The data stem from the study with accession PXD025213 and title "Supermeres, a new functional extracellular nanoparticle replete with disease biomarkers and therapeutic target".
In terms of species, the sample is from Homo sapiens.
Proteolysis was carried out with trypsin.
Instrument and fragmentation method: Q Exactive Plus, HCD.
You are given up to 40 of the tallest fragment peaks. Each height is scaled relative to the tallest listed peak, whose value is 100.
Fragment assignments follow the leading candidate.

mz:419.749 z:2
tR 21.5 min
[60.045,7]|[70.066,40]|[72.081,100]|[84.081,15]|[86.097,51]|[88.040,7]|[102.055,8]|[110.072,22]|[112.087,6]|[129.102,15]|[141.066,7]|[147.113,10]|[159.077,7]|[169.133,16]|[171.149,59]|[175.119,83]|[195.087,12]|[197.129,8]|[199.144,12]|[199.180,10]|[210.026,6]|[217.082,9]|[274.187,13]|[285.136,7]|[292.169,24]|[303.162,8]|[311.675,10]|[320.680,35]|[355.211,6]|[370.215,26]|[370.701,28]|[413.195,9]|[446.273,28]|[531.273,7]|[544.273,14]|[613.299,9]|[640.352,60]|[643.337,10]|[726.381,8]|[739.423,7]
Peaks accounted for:
immonium S: 60.05
immonium V: 72.08
immonium L/I: 86.10
immonium H: 110.07
immonium R-NH3: 112.09
a2: 171.15
y1: 175.12
internal GH: 195.09
b2: 199.14
y5++: 292.17
y6-H2O++: 311.68
y6++: 320.68
y7++: 370.22
y4: 446.27
y6: 640.35
y7: 739.42
Interpretation: VVGHSIAR (99%)
PTMs: none; Cleavages seen: 5 of 7; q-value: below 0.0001; Source protein: Endothelial lipase (LIPG, Q9Y5X9); Location: 140-147; Species: Homo sapiens; Observed mass: 837.483 Da; Order taken from the database: S5-A7